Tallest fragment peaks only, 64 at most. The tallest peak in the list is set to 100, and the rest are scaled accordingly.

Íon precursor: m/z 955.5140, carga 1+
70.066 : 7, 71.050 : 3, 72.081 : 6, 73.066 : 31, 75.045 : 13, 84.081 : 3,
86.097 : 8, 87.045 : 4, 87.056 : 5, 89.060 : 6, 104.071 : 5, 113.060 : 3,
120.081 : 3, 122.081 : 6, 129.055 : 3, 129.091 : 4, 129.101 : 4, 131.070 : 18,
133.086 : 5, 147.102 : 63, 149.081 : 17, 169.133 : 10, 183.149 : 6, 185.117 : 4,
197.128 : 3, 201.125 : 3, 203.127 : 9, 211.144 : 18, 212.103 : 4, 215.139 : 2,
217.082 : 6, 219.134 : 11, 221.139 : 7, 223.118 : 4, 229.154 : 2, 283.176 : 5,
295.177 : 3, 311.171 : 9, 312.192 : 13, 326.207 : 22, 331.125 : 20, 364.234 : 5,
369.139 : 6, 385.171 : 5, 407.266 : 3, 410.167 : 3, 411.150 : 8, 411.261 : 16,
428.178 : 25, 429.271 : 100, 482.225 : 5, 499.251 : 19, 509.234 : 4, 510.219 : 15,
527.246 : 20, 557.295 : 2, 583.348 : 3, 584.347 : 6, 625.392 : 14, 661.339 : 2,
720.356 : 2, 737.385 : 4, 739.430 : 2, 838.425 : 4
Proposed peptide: SENPVPLTV [confident]
Monoisotopic mass: 954.5022 Da
Intensity explained: 57%
Bond coverage: 6 of 8
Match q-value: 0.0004
Source protein: Leucine-rich repeat-containing protein 47 (LRRC47, Q8N1G4)
Position in protein: 315-323
Measured neutral mass: 954.507 Da
Identified fragments: y(4) = 429.271; b(4) = 428.178; b(5) = 527.246; b(3) = 331.125; a(5) = 499.251; internal PL = 211.144; y(4)-H2O = 411.261; b(5)-NH3 = 510.219; y(6) = 625.392; internal PLT = 312.192; y(2) = 219.134; internal PV-CO = 169.133; internal NPV = 311.171; immonium L/I = 86.097; b(4)-NH3 = 411.150; immonium P = 70.066; b(2) = 217.082; immonium V = 72.081; internal PL-CO = 183.149; immonium N = 87.056; b(7) = 737.385; b(8) = 838.425; internal NP = 212.103; b(5)-H2O = 509.234; internal PV = 197.128; y(2)-H2O = 201.125; internal PVPL = 407.266; b(4)-H2O = 410.167; internal LT = 215.139; y(7) = 739.430; b(7)-NH3 = 720.356

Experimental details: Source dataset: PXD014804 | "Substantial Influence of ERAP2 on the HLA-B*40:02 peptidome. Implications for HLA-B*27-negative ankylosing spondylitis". The analysed material came from Homo sapiens. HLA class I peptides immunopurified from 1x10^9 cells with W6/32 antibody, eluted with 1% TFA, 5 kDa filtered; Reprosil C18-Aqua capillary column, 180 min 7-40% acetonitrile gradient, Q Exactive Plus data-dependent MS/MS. Conditions of this sample: strain: HMy2.C1R transfected with HLA-B*40:02; material: B lymphoblastoid cells; extract: HLA class I-bound peptides (W6/32 immunoaffinity, acid elution). The peptides went into the measurement without being digested by a protease. Fragmentation type: HCD.